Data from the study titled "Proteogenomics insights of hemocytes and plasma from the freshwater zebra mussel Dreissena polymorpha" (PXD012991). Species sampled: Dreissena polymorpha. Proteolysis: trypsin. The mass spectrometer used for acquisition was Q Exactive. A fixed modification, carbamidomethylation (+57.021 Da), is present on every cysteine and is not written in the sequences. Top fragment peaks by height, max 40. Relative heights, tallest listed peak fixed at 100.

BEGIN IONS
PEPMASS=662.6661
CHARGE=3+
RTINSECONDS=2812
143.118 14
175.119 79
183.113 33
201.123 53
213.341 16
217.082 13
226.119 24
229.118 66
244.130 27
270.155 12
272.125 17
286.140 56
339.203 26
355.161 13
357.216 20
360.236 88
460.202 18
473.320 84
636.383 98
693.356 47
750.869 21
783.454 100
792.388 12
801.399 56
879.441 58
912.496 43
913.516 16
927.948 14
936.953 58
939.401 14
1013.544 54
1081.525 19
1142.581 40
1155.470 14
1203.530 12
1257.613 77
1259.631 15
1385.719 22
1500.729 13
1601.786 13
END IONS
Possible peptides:
#1 IDGVTDKDETEFYLGKR (confidence 0.99)
Mods: none
Formula: C87H136N22O31
Error: +1.1 ppm
Explained intensity: 84%
Cleavages seen: 15 of 16
Taxon: Dreissena polymorpha
Peak identities: y1 175.119 | a2 201.123 | int. TD 217.082 | b2 229.118 | int. DK 244.130 | int. DGV 272.125 | b3 286.140 | y3 360.236 | int. TDKD 460.202 | y4 473.320 | y5 636.383 | y11++ 693.356 | y12++ 750.869 | y6 783.454 | y13-H2O++ 792.388 | y13++ 801.399 | y15++ 879.441 | y7 912.496 | y16-H2O++ 927.948 | y16++ 936.953 | y8 1013.544 | y9 1142.581 | b11 1203.530 | y10 1257.613 | y11 1385.719 | y12 1500.729 | y13 1601.786